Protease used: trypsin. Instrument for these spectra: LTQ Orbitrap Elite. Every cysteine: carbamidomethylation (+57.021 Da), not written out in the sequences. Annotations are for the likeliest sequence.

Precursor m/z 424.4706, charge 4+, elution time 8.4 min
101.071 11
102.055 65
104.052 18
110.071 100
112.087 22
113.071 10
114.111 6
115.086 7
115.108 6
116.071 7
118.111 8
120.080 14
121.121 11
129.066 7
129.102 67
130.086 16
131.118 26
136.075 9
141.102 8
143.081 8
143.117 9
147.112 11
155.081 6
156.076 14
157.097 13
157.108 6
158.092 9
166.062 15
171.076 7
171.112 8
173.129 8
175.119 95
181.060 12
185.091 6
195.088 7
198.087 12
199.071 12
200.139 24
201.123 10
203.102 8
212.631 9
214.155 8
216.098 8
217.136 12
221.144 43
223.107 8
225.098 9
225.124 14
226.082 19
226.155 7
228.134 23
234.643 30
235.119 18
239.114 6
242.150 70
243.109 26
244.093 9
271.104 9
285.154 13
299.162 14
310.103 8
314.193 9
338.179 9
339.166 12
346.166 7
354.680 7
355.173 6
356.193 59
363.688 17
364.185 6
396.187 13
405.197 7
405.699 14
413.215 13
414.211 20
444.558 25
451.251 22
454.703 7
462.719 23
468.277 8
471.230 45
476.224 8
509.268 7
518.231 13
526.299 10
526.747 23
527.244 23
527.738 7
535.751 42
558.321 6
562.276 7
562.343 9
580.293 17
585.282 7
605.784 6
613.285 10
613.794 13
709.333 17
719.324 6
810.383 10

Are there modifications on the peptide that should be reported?
None.

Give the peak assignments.
175.12,y1
468.28,y3
234.64,y3^2
299.16,y4^2
363.69,y5^2
414.21,y6^2
471.23,y7^2
535.75,y8^2
585.28,y9^2
613.79,y10^2
364.19,y12^4
242.15,b2
356.19,b3
526.30,b5
157.11,y1-H2O
158.09,y1-NH3
314.19,y2-NH3
451.25,y3-NH3
580.29,y4-NH3
709.33,y5-NH3
354.68,y5-H2O^2
355.17,y5-NH3^2
810.38,y6-NH3
405.20,y6-H2O^2
405.70,y6-NH3^2
462.72,y7-NH3^2
526.75,y8-H2O^2
527.24,y8-NH3^2
225.12,b2-NH3
338.18,b3-H2O
339.17,b3-NH3
509.27,b5-NH3
214.16,a2
129.10,internal GV-CO
143.12,internal IG-CO
157.10,internal GV
171.11,internal IG
198.09,internal NT-H2O
200.14,internal NI-CO
216.10,internal NT
226.08,internal EN-H2O
228.13,internal NI
243.11,internal QN
244.09,internal EN
285.15,internal NIG
413.22,internal QNIG
101.07,imm Q
102.06,imm E
110.07,imm H
112.09,imm R-NH3

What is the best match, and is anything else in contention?
LQNIGVENTEEHRR
Posterior probability: 99%
Also possible: none in contention